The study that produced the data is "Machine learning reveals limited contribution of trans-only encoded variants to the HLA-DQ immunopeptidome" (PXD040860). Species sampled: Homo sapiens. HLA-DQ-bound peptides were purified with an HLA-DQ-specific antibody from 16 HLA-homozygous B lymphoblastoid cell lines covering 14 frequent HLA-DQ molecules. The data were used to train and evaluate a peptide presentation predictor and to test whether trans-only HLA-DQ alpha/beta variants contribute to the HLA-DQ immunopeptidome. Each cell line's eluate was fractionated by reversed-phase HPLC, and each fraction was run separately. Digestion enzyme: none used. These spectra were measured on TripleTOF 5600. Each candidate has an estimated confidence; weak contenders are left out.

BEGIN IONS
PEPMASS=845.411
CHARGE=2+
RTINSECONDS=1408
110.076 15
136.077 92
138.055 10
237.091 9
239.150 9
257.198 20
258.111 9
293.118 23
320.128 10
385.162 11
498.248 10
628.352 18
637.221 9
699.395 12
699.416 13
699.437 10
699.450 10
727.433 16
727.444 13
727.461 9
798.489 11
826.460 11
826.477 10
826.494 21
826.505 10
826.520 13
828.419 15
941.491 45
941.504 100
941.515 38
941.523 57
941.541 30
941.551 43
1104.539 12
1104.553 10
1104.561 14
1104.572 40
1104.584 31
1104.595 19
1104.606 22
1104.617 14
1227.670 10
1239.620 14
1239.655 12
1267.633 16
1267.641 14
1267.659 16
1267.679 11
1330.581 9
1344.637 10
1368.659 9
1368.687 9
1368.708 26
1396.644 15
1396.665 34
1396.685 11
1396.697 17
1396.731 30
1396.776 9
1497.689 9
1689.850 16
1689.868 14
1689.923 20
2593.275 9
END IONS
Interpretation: LPRNFVVDYYETSS
Confidence: 99%
Modified residues: none
Cleavages seen: 7 of 13
Neutral mass: 1688.807 Da
Peaks accounted for: Y immonium 136.077 | b5 628.352 | b6 727.433 | b7 826.494 | b8 941.523 | b9 1104.584 | a10 1239.655 | b10 1267.641 | a11 1368.687 | b11 1396.685